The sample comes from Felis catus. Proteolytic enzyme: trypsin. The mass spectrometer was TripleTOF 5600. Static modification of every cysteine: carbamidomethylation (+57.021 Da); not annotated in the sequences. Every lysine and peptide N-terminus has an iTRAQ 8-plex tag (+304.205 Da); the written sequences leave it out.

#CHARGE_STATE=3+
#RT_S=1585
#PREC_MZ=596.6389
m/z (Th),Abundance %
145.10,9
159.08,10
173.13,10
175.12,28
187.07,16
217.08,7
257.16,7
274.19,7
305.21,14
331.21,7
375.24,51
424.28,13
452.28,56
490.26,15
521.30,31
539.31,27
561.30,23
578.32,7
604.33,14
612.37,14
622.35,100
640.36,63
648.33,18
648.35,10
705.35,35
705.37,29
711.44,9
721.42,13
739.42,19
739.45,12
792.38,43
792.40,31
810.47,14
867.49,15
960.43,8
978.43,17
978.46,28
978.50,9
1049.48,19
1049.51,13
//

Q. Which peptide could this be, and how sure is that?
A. FSTVAGESGSADTVR
Probability: 0.99

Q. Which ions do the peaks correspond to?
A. 159.08 [int SA], 175.12 [y1+], 187.07 [int GE], 217.08 [int ES], 257.16 [y2-NH3+], 274.19 [y2+], 305.21 [intact tag], 375.24 [y3+], 424.28 [a1+], 452.28 [b1+], 490.26 [y4+], 521.30 [b2-H2O+], 539.31 [b2+], 561.30 [y5+], 612.37 [a3+], 622.35 [b3-H2O+], 640.36 [b3+], 648.33 [y6+], 705.35 [y7+], 721.42 [b4-H2O+], 739.42 [b4+], 792.38 [y8+], 810.47 [b5+], 867.49 [b6+], 960.43 [y10-H2O+], 978.46 [y10+], 1049.48 [y11+]

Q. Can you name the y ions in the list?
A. y1, y2, y3, y4, y5, y6, y7, y8, y10 and y11.

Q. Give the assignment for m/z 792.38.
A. The ion observed at m/z 792.38 is y8+. It represents the last 8 residues (SGSADTVR), charge 1+.

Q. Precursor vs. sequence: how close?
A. Calc. m/z 596.6407, error -3.1 ppm.

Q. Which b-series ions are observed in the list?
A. b1, b2, b3, b4, b5 and b6.